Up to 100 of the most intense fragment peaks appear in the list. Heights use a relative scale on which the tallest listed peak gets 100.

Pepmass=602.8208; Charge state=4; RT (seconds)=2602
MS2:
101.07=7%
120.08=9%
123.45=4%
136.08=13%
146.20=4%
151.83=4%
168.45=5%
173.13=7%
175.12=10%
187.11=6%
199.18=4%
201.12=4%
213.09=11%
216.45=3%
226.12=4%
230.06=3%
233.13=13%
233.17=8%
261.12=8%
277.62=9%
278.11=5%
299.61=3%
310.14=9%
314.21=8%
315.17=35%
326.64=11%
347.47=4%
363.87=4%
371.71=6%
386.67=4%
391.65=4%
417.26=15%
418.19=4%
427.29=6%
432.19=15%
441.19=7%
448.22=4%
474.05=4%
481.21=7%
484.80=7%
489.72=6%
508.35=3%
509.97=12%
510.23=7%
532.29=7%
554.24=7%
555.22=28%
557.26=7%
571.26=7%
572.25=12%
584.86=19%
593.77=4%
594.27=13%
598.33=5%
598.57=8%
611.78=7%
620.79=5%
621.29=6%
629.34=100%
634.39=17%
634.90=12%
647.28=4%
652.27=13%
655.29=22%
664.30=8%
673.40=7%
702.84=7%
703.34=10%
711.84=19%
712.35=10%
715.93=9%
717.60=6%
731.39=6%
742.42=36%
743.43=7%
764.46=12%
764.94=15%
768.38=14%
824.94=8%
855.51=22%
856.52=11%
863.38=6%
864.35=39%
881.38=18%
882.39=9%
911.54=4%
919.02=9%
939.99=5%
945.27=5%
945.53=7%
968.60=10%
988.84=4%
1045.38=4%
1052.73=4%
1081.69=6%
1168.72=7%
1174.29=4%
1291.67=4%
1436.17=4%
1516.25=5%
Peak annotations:
175.12: y1 +R
417.26: y3 +KN
532.29: y4 +D
629.34: y5 +P
315.17: y5 2+
742.42: y6 +L
371.71: y6 2+
855.51: y7 +L
968.60: y8 +L
484.80: y8 2+
1081.69: y9 +L
1168.72: y10 +S
584.86: y10 2+
634.39: y11 2+ +V
715.93: y12 2+ +Y
764.46: y13 2+ +P
509.97: y13 3+
919.02: y16 2+ +PPD
572.25: b5
881.38: b8 +PPD
441.19: b8 2+
489.72: b9 2+ +P
571.26: b10 2+ +Y
620.79: b11 2+ +V
664.30: b12 2+ +S
554.24: b5-H2O
555.22: b5-NH3
277.62: b5-H2O 2+
278.11: b5-NH3 2+
652.27: b6-NH3
326.64: b6-NH3 2+
863.38: b8-H2O
864.35: b8-NH3
432.19: b8-H2O 2+
481.21: b9-NH3 2+
611.78: b11-H2O 2+
655.29: b12-H2O 2+
711.84: b13-H2O 2+
768.38: b14-H2O 2+
101.07: a1
598.33: precursor-H2O 4+
598.57: precursor-NH3 4+
173.13: internal-SL-CO
187.11: internal-VS
201.12: internal-SL
213.09: internal-DP
233.13: internal-PY-CO
261.12: internal-PY
310.14: internal-DPP
314.21: internal-SLL
427.29: internal-SLLL
136.08: Y immonium
Match: QN[Deamidated]GRDPPDPYVSLLLLPDKNR
Assignment confidence: 98%
Mods: deamidation on N2 | Calculated monoisotopic mass: 2407.2496 Da | Precursor error: +1.9 ppm | Share of listed intensity explained: 72% | Bond coverage: 13 of 20 | Source protein: Extended synaptotagmin-1 (ESYT1, Q9BSJ8) | Position in protein: 1000-1020 | Protein's organism: Homo sapiens

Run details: Biological source: Homo sapiens. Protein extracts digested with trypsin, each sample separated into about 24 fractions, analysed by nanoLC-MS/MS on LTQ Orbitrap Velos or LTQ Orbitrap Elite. Protein digestion was performed with trypsin. Fragmented using HCD.